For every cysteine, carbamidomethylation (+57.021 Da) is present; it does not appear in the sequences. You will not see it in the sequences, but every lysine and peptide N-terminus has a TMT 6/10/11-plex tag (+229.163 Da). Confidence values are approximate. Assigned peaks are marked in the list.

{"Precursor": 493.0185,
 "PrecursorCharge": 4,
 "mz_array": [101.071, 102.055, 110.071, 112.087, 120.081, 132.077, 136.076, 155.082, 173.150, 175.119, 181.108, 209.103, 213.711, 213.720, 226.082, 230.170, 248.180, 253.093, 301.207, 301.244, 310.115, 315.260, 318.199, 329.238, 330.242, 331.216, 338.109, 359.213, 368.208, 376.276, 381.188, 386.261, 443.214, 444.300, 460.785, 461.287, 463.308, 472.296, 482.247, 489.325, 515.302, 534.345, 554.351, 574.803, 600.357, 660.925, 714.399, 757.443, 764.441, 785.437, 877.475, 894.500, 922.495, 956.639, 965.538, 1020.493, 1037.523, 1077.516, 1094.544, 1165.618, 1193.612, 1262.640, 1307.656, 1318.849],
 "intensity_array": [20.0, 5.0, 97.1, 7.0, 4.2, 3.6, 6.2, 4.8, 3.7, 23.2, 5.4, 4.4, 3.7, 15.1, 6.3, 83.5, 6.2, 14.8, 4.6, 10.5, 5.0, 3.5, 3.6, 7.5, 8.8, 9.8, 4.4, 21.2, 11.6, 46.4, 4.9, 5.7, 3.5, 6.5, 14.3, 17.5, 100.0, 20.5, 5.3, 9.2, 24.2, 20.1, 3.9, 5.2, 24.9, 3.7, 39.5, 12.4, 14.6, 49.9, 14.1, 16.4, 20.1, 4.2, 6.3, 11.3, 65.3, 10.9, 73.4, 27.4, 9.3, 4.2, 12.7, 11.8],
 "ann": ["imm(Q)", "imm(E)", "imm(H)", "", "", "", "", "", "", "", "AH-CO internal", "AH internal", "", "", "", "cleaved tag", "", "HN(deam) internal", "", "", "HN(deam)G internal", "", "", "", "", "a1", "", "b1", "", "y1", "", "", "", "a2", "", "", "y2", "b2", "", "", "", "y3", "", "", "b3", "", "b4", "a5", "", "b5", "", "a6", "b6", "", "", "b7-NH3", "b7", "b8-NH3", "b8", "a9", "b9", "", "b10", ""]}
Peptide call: ELQNAHN(deam)GVNQASK
Chance of being right: 98%
Modifications: deamidation on N7; Formula: C77[13C]8H139N23[15N]2O28; Calculated mass: 1968.0430 Da; Error: +0.9 ppm; Intensity explained: 74%; Source protein: Suprabasin (SBSN, Q6UWP8); Position in protein: 526-539; Protein's organism: Homo sapiens; Precursor neutral mass: 1968.045 Da

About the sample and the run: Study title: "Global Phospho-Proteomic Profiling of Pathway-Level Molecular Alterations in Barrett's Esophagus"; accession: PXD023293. The sample was obtained from Homo sapiens. The peptides come from proteins digested with trypsin. Instrument = Q Exactive HF-X. Fragment peaks have been charge-reduced to 1+ wherever their charge could be determined.